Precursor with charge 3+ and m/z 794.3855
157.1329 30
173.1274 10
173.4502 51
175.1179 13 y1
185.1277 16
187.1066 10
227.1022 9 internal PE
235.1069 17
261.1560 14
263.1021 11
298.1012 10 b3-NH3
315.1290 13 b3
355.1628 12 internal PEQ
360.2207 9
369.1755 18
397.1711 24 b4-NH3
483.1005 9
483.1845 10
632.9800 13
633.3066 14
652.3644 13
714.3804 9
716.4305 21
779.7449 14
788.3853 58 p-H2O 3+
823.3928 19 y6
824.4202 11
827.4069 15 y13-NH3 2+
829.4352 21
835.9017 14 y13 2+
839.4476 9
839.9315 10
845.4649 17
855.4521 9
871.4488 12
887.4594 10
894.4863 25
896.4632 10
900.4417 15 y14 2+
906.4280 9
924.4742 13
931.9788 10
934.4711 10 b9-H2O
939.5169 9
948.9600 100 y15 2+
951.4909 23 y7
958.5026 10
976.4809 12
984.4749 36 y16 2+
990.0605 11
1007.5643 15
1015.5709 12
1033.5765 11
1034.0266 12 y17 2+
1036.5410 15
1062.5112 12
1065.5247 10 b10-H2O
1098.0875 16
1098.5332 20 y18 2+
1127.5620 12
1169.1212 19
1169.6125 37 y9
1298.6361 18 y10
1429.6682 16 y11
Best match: QGEVAPEQIMEAFKNEYLER (confidence 0.99)
Error: -0.9 ppm; Backbone bonds with an ion: 12 of 19; Protein: 2-isopropylmalate synthase (leuA, C0CU78); Location: 421-440; Observed mass: 2380.135 Da

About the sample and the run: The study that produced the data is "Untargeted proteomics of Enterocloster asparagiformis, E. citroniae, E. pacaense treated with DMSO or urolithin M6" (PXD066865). Proteolytic enzyme: trypsin. What were the spectra measured on? Orbitrap Fusion.